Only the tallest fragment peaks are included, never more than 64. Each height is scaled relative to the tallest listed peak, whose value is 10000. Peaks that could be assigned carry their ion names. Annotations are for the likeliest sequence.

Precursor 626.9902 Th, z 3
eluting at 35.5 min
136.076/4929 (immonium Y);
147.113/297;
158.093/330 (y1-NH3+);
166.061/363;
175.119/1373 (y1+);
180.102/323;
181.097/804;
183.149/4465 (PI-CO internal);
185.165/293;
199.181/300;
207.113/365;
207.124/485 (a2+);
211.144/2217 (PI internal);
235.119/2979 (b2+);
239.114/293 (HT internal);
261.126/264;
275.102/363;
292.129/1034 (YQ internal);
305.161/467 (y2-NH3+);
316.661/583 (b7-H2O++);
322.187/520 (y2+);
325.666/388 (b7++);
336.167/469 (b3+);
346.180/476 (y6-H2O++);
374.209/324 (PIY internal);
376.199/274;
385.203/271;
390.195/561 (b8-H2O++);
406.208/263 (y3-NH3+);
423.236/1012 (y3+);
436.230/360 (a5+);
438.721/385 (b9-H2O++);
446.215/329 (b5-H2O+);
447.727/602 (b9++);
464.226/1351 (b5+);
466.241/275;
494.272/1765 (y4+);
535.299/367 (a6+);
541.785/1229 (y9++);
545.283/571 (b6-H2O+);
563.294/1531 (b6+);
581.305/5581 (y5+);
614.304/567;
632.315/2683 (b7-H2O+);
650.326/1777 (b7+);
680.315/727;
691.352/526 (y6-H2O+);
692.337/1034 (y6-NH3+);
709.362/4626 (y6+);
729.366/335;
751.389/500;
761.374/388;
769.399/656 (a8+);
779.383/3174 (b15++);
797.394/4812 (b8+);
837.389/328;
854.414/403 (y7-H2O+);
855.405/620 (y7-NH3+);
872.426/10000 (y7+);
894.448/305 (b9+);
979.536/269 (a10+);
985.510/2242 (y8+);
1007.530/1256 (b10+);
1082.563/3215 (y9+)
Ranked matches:
  PHTGAVSFPIYQSATFR, probability 99%
PTMs: none; Calculated mass: 1877.9424 Da; Mass error: +3.4 ppm; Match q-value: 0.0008; Protein match: Cys/Met metabolism pyridoxal-phosphate-dependent protein (Cthe_2799, A3DJ69); Observed mass: 1877.949 Da; Termini: one end was not made by the enzyme; Stretches of unproven order: P1-H2, G4-A5

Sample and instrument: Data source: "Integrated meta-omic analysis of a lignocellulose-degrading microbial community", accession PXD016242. The sample: organism: SEM1b microbial consortium (Ruminiclostridium thermocellum, Coprothermobacter proteolyticus, Methanothermobacter thermautotrophicus and others); material: cells from culture; medium: spruce cellulose medium; time: 23 h. Protease used: trypsin. The fragmentation method was HCD, and the measurements were made on Q Exactive.